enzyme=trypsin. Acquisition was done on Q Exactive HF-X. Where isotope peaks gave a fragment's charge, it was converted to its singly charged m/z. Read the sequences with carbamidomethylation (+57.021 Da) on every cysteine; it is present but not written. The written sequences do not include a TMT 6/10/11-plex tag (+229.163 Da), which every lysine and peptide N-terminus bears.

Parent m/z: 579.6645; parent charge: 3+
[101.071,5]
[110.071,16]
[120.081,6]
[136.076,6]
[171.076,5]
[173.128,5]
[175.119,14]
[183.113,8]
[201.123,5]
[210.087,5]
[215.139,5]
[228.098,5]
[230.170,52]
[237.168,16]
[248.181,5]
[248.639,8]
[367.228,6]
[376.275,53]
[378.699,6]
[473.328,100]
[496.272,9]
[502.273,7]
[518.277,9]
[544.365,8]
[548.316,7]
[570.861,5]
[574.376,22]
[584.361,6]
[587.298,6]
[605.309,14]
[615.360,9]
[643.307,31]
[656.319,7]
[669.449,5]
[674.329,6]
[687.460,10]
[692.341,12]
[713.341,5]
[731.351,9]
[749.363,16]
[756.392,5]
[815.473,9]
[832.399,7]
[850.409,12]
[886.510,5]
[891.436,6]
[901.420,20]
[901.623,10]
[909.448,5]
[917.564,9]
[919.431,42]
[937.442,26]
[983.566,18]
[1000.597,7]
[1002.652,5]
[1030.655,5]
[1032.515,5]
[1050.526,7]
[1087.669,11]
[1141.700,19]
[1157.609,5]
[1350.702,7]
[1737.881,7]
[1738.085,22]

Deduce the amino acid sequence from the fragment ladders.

Precursor m/z = 579.6645, charge = 3+, neutral mass = 1735.972 Da.

Start at 19.018 (water plus a proton) and follow the y series from the C-terminus:
y1 376.275: +357.257 = K(+229.16)
y2 473.328: +97.053 = P
y3 574.376: +101.048 = T
y4 687.460: +113.084 = L/I
Intact peptide (MH+) less the final y ion: 1049.52 = residues not identified by this step

From a start of one proton (1.007), the b ions read from the N-terminal end:
b? 518.277: +517.270 = a gap that fits C(+57.02) + Q, after taking off the terminal +229.16 (order open)
b? 605.309: +87.032 = S
b? 692.341: +87.032 = S
b? 749.363: +57.022 = G
b? 850.409: +101.046 = T
b? 937.442: +87.033 = S
b? 1050.526: +113.084 = L/I

Putting the steps together: {517.270}SSGTSLLTPK. This is not a full sequence. Any L could be I.

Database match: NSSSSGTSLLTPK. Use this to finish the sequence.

The gap of 517.270 is (+229.16)-NSS, calculated 517.270.
Total: 1735.972 Da calculated, 1735.972 Da from the precursor.

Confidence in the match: very strong, 99%
Interpreted peaks: y1 (376.275), y2 (473.328), y2++ (237.168), y3 (574.376), y4 (687.460), b3 (518.277), b4 (605.309), b5 (692.341), b6 (749.363), b7 (850.409), b8 (937.442), b9 (1050.526), y4-H2O (669.449), b4-H2O (587.298), b5-H2O (674.329), b6-H2O (731.351), b7-H2O (832.399), b8-H2O (919.431), b9-H2O (1032.515), a8 (909.448), int. SL-CO (173.128), int. SL-H2O (183.113), int. SL (201.123), int. LT (215.139), tag ion (230.170)